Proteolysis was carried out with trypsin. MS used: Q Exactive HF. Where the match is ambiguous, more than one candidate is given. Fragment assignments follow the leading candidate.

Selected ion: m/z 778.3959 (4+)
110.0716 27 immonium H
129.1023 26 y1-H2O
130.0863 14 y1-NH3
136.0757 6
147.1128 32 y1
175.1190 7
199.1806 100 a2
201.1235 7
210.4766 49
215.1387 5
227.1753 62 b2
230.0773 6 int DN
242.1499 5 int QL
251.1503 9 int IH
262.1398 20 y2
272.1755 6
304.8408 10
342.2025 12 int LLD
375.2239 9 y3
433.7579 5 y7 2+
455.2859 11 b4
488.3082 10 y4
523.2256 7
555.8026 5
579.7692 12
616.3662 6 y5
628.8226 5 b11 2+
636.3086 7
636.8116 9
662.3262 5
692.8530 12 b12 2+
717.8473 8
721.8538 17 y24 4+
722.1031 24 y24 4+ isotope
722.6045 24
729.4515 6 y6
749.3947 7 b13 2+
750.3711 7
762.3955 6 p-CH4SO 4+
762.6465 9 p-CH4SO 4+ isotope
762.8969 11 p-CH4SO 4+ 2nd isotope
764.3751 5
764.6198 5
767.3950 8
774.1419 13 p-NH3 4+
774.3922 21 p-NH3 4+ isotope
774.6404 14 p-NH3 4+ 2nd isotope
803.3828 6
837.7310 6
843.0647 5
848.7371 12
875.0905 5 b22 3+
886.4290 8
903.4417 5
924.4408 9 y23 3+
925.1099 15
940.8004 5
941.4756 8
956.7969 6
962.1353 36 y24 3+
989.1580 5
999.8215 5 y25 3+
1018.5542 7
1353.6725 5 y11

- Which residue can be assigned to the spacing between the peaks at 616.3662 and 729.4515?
  The match is leucine or isoleucine (L/I): gap 113.0853, residue mass 113.0841.

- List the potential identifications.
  {"LLLDIHGQHDNQLLM(ox)EDENHLQLLDK": "99%"}